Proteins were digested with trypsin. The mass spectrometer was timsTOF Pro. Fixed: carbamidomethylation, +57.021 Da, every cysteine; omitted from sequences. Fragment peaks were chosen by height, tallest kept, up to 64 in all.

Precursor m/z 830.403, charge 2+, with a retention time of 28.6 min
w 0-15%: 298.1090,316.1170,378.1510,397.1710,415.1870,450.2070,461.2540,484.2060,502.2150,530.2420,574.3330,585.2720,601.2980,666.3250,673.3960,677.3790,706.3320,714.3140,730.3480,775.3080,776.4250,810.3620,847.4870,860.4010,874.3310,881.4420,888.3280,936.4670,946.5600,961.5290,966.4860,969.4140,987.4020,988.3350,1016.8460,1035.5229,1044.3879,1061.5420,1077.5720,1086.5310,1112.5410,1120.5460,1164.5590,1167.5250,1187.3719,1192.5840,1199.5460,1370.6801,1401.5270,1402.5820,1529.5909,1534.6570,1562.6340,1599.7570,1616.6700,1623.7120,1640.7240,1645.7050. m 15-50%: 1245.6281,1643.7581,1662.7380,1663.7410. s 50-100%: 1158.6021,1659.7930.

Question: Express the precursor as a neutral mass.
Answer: 1658.791 Da, from (m/z − 1.00728) × 2.

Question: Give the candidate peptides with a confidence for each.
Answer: EADVSPDCLVLTANR, probability 0.99

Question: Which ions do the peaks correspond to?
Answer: 461.2540: y4; 574.3330: y5; 673.3960: y6; 1061.5420: y9; 1158.6021: y10; 1245.6281: y11; 316.1170: b3; 415.1870: b4; 502.2150: b5; 874.3310: b8; 987.4020: b9; 1199.5460: b11; 298.1090: b3-H2O; 397.1710: b4-H2O; 484.2060: b5-H2O; 969.4140: b9-H2O; 585.2720: internal PDCLV

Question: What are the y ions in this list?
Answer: y4, y5, y6, y9, y10 and y11.

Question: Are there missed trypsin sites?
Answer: No missed sites.